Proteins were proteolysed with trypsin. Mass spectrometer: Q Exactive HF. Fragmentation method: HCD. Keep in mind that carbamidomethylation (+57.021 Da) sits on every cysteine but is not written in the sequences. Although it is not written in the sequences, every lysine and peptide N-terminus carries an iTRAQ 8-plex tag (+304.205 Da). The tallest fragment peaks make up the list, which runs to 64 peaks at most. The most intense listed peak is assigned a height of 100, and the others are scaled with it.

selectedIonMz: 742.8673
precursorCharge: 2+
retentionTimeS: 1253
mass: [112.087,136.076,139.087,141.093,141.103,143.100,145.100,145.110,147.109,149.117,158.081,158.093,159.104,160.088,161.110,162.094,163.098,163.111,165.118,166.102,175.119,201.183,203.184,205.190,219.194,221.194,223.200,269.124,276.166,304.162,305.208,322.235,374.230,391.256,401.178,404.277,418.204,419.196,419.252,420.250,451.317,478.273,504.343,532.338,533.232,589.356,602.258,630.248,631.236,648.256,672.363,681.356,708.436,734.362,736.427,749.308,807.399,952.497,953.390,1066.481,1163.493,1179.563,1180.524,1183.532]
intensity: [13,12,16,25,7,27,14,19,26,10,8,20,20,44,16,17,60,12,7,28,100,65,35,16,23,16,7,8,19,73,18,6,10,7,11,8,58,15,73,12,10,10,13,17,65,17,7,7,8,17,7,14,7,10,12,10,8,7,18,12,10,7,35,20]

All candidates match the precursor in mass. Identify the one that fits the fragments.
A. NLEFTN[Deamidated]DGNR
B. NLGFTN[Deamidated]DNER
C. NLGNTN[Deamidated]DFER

B
Match counts for b and y ions: 5 for A, 13 for B and 7 for C.

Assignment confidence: 99%
Peaks accounted for: 112.087: imm R-17; 158.093: y1-17; 175.119: y1; 304.162: y2; 391.256: a1; 401.178: y3-17; 418.204: y3; 419.252: b1; 504.343: a2; 532.338: b2; 533.232: y4; 589.356: b3; 630.248: y5-18; 631.236: y5-17; 648.256: y5; 708.436: a4; 734.362: prec-17^2; 736.427: b4; 749.308: y6; 952.497: b6; 953.390: y8; 1066.481: y9